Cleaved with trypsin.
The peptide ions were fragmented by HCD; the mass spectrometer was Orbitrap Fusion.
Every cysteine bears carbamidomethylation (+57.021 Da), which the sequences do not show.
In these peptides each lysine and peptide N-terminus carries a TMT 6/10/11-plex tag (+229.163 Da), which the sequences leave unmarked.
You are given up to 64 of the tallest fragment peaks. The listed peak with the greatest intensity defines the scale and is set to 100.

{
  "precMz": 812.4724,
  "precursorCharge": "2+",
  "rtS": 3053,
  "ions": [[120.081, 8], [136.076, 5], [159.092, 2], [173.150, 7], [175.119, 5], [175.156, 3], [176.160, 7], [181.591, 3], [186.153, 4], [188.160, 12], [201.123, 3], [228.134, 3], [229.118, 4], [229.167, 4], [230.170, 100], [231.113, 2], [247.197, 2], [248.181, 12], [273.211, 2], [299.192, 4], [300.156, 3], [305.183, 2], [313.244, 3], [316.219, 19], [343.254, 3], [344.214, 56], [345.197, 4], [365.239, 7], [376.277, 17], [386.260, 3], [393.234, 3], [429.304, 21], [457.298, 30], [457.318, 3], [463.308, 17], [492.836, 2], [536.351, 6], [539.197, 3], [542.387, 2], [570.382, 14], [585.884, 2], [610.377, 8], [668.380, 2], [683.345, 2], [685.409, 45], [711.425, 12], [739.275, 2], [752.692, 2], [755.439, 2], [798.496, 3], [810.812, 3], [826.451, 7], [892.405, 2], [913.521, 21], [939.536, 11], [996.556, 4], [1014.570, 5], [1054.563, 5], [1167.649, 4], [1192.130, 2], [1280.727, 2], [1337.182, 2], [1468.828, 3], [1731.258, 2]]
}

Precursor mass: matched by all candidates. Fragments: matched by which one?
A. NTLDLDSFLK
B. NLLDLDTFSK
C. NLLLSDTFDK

B; NLLDLDTFSK.

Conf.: 99%
Identified fragments: immonium F 120.081; internal-LD-CO 201.123; internal-LD 229.118; cleaved tag 230.170; a1 316.219; b1 344.214; y1 376.277; a2 429.304; b2 457.298; y2 463.308; a3 542.387; b3 570.382; y3 610.377; b4-NH3 668.380; b4 685.409; y4 711.425; b5 798.496; y5 826.451; b6 913.521; y6 939.536; b7-H2O 996.556; b7 1014.570; y7 1054.563; y8 1167.649; y9 1280.727